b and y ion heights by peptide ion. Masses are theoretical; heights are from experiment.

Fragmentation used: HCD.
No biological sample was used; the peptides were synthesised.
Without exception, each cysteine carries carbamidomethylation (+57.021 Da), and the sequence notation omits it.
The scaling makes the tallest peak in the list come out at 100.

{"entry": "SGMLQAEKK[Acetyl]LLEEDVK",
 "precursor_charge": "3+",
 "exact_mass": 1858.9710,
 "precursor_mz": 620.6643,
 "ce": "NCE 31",
 "masses": [145.061,147.113,246.181,276.101,361.208,366.692,389.185,490.251,508.266,564.808,572.335,588.281,619.293,636.856,672.374,717.324,732.377,736.404,792.946,845.461,858.466,886.977,1015.567,1128.608,1143.662,1272.705,1343.742],
 "heights": [12,26,70,68,13,2,19,21,17,2,19,4,49,9,75,4,83,60,100,45,23,20,57,11,11,6,9],
 "label": ["b2","y1","y2","b3","y3","y6++","b4","y4","b9++","b10++","y9++","b6","y5","y10++","y11++","b7","y6","y12++","y13++","y7","y14++","y15++","y8","b10","y9","y10","y11"]}

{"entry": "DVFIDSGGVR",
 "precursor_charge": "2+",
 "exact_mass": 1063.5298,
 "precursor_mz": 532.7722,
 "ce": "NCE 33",
 "masses": [175.119,215.103,331.209,362.171,388.230,425.725,475.262,590.282,703.373,850.442],
 "heights": [5,39,1,19,7,3,40,100,51,60],
 "label": ["y1","b2","y3","b3","y4","y8++","y5","b5","y7","y8"]}

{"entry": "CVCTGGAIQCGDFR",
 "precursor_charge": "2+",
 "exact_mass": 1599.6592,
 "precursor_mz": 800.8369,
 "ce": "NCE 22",
 "masses": [175.119,260.106,322.187,420.137,494.236,521.185,654.266,671.287,706.265,782.325,819.349,895.409,966.446,1023.468,1080.489,1181.537,1341.567],
 "heights": [12,75,16,47,9,25,16,62,16,91,31,47,12,28,66,75,100],
 "label": ["y1","b2","y2","b3","y4","b4","y5","y12++","b7","y6","b8","y7","y8","y9","y10","y11","y12"]}

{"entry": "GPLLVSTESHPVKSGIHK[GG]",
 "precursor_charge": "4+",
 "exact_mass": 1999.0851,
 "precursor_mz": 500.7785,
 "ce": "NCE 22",
 "masses": [155.081,268.166,381.250,401.891,444.905,478.588,480.318,490.288,497.272,507.599,540.622,558.817,578.316,602.333,616.011,666.855,673.377,717.378,760.894,810.429,866.971,979.568],
 "heights": [34,36,20,5,2,9,13,8,2,37,56,2,33,13,23,23,3,33,100,35,2,3],
 "label": ["b2","b3","b4","y10+++","y11+++","y12+++","b5","y8++","b15+++","y13+++","y14+++","y9++","y15+++","y10++","y16+++","y11++","b13++","y12++","y13++","y14++","y15++","y8"]}

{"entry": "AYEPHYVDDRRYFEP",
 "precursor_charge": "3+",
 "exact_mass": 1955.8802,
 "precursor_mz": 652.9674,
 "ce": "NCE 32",
 "masses": [116.071,235.108,364.150,434.227,491.741,598.788,680.320,748.849,797.376,861.897,867.447,943.429,975.421],
 "heights": [12,23,3,10,42,4,25,26,100,29,37,8,4],
 "label": ["y1","b2","b3","y6++","y7++","y9++","y10++","y11++","y12++","y13++","y6","y14++","b8"]}

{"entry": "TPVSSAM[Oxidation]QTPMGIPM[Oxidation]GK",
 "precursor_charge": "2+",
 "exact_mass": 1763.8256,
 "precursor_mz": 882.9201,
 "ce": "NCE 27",
 "masses": [199.108,298.176,351.170,385.208,448.222,543.277,618.328,818.371,832.396,846.421,919.419,947.469,1147.512,1222.563,1293.600,1317.618,1380.632,1467.664],
 "heights": [6,10,2,6,100,6,6,6,4,23,15,6,2,4,2,29,6,6],
 "label": ["b2","b3","y3","b4","y4","b6","y6","b8","y16++","y8","b9","y9","b11","y11","y12","b13","y13","y14"]}

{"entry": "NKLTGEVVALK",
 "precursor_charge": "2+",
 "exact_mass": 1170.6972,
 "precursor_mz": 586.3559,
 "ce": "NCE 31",
 "masses": [147.113,260.197,331.234,356.229,421.243,430.302,457.277,529.334,715.435,742.409,816.483,841.478,912.515,1025.599],
 "heights": [23,13,18,24,3,5,12,18,22,11,100,7,10,5],
 "label": ["y1","y2","y3","b3","b8++","y4","b4","y10++","y7","b7","y8","b8","b9","b10"]}

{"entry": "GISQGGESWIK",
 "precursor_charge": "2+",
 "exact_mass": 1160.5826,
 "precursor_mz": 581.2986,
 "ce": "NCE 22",
 "masses": [147.113,171.113,258.145,260.197,386.203,443.225,446.276,452.730,496.246,533.308,552.788,629.289,662.351,719.372,776.394,902.400,904.452,991.484,1015.484],
 "heights": [14,26,10,6,6,4,3,13,100,8,2,2,2,14,68,3,14,50,6],
 "label": ["y1","b2","b3","y2","b4","b5","y3","y8++","y9++","y4","y10++","b7","y5","y6","y7","b9","y8","y9","b10"]}

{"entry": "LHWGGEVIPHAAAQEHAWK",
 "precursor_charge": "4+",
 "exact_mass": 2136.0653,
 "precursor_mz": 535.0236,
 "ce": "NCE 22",
 "masses": [251.150,383.525,390.195,404.229,415.876,437.230,446.737,447.235,453.570,470.735,486.593,506.254,529.607,541.288,548.615,567.622,574.783,602.301,623.310,629.648,664.327,670.331,679.852,729.386,779.383,822.418,850.929,892.468],
 "heights": [69,2,5,2,76,12,6,2,7,2,5,7,2,2,2,21,12,3,100,90,6,5,11,14,42,9,13,18],
 "label": ["b2","y10+++","b7++","y3","y11+++","b3","b8++","b13+++","y12+++","y8++","y13+++","y9++","y14+++","y4","y15+++","y16+++","y10++","b17+++","y11++","y17+++","b18+++","y5","y12++","y13++","b7","y15++","y16++","b8"]}

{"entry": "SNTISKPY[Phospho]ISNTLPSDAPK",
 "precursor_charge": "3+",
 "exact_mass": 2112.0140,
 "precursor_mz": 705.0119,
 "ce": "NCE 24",
 "masses": [147.113,202.082,244.166,303.130,307.661,315.203,364.203,416.214,471.748,486.215,542.757,586.273,614.314,643.295,693.819,727.398,728.394,741.847,805.895,828.446,849.411,905.953,942.489,956.477,971.423,1029.521,1084.507,1171.539,1285.582,1386.630,1482.688],
 "heights": [1,12,5,12,9,4,2,4,1,4,1,1,100,5,35,20,4,13,3,12,17,14,7,21,4,5,13,5,2,3,1],
 "label": ["y1","b2","y2","b3","y6++","y3","y7++","b4","y9++","b8++","b9++","b10++","y6","b11++","b12++","y7","b7","y13++","y14++","y8","y15++","y16++","y9","y17++","b8","y10","b9","b10","b11","b12","y13"]}